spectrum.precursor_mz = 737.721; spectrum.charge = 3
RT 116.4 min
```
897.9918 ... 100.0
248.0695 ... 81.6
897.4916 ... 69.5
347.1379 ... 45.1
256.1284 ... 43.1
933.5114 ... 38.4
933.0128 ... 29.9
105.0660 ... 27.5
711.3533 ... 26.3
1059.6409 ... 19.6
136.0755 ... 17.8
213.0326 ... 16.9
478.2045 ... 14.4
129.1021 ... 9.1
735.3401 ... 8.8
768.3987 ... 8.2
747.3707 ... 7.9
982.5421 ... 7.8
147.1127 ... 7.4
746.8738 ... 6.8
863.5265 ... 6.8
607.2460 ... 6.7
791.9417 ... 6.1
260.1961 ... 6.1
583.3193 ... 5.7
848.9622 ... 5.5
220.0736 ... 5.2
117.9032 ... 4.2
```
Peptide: SC[Carbamidomethyl]VAPGGHEEKPVYLVDIIK
Confidence in the match: probable
PTMs: carbamidomethylation on C2; Monoisotopic mass: 2210.1405 Da; Backbone bonds with an ion: 9 of 19; From protein: Nitrogen fixation protein NifU (NAMH_0813, B9L9A8); Observed mass: 2210.141 Da; Order not shown by the fragments: S1-C2, H8-K11, P12-V13, Y14-I18
Ions assigned: 129.1021 y1-H2O, 136.0755 immonium Y, 147.1127 y1, 220.0736 a2, 248.0695 b2, 260.1961 y2, 347.1379 b3, 478.2045 int. PGGHE, 607.2460 int. PGGHEE, 791.9417 y13²⁺, 848.9622 y15²⁺, 863.5265 y7, 897.4916 y16²⁺, 897.9918 y16²⁺ iso1, 933.0128 y17²⁺, 933.5114 y17²⁺ iso1, 982.5421 y18²⁺, 1059.6409 y9

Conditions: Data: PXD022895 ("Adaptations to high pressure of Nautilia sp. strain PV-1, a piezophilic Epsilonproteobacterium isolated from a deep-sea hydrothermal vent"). Sample from Nautilia sp. PV-1. Conditions of this sample: strain: PV-1; material: cells; genome: NZ_CP026530. Digestion of the proteins employed trypsin. The measurements were made on Q Exactive HF.